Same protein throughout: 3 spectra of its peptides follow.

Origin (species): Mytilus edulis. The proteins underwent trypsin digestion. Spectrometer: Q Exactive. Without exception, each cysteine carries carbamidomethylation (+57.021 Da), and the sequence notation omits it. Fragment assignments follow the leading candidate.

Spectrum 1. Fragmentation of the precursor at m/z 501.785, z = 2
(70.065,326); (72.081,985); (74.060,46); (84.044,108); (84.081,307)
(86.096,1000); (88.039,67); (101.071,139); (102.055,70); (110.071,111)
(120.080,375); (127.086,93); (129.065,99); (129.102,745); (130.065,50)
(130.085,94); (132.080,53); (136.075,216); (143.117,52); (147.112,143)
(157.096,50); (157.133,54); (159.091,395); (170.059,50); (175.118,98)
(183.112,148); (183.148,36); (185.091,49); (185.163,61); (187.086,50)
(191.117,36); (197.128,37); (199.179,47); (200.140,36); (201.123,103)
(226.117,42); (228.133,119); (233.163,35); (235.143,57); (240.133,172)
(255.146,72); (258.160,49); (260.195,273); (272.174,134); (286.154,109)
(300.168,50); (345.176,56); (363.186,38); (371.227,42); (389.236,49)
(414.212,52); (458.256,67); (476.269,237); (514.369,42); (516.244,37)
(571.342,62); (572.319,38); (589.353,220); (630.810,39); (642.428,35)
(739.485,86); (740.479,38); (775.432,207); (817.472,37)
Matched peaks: 260.195 y2 +KI, 389.236 y3 +E, 476.269 y4 +S, 589.353 y5 +I, 775.432 y6 +W, 129.065 b2 +GA, 228.133 b3 +V, 414.212 b4 +W, 371.227 y3-H2O, 458.256 y4-H2O, 571.342 y5-H2O, 101.071 a2, 200.140 a3, 183.112 internal-IS-H2O, 201.123 internal-IS, 258.160 internal-VW-CO, 272.174 internal-WI-CO, 286.154 internal-VW, 300.168 internal-WI, 345.176 internal-SEK, 516.244 internal-WISE, 72.081 imm. V, 84.044 imm. E-H2O, 84.081 imm. K-NH3, 86.096 imm. L/I, 102.055 imm. E, 159.091 imm. W
Best candidate: GAVWISEKI
Assignment confidence: 99%

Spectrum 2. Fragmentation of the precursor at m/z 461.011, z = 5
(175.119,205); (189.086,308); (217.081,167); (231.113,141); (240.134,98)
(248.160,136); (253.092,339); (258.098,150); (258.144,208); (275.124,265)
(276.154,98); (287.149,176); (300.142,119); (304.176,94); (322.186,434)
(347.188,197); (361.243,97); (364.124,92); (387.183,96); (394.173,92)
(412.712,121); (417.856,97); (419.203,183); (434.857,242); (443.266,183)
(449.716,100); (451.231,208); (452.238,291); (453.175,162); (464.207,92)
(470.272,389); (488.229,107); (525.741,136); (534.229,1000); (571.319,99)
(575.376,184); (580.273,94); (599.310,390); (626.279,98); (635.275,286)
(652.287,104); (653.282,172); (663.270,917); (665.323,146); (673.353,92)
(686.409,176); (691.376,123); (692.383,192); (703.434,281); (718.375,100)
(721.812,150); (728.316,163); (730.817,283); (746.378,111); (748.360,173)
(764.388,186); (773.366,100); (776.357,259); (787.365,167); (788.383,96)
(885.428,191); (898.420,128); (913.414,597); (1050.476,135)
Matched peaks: 276.154 y2 +EK, 347.188 y3 +A, 300.142 y5++ +HD, 728.316 y6 +E, 898.420 y8 +GL, 449.716 y8++, 626.279 y11++ +HDT, 417.856 y11+++, 304.176 b2 +FR, 419.203 b3 +D, 534.229 b4 +D, 663.270 b5 +E, 776.357 b6 +L, 913.414 b7 +H, 1050.476 b8 +H, 525.741 b8++, 434.857 b10+++ +HD, 730.817 b12++ +TG, 787.365 b13++ +L, 652.287 b16+++ +EHD, 258.144 y2-H2O, 287.149 b2-NH3, 721.812 b12-H2O++, 635.275 a5, 748.360 a6, 189.086 internal-DT-CO, 217.081 internal-DT, 253.092 internal-HD, 275.124 internal-HH, 453.175 internal-EHDA
Best candidate: FRDDELHHHDTGLEHDAEK
Assignment confidence: 99%

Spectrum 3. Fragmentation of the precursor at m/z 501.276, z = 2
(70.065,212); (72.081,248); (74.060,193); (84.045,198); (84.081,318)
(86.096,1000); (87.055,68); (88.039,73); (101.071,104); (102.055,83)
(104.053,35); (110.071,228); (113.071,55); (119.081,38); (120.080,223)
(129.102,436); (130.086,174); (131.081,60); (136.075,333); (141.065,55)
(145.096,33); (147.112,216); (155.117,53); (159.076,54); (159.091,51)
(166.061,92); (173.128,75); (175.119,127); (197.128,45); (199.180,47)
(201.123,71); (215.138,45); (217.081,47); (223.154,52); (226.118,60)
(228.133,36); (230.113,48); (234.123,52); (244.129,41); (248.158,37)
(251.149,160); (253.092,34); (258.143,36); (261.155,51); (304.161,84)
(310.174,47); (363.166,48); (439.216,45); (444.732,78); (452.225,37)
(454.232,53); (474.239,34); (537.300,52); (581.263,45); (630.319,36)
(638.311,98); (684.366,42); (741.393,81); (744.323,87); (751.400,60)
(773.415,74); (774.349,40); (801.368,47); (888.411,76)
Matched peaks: 147.112 y1 +K, 261.155 y2 +N, 638.311 y5 +ETF, 751.400 y6 +L, 444.732 y7++ +H, 251.149 b2 +IH, 741.393 b6, 129.102 y1-H2O, 130.086 y1-NH3, 244.129 y2-NH3, 223.154 a2, 363.166 internal-TFN, 74.060 imm. T, 84.045 imm. E-H2O, 84.081 imm. K-NH3, 86.096 imm. L/I, 87.055 imm. N, 102.055 imm. E, 110.071 imm. H, 120.080 imm. F
Best candidate: IHLETFNK
Assignment confidence: 99%

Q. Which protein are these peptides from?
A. 5-demethoxyubiquinone hydroxylase, mitochondrial (MEDL_43055, A0A8S3T9P7).

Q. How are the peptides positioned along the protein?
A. IHLETFNK (54-61), FRDDELHHHDTGLEHDAEK (136-154), GAVWISEKI (171-179).

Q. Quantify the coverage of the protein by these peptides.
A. 20% of the protein: 36 of 179 residues.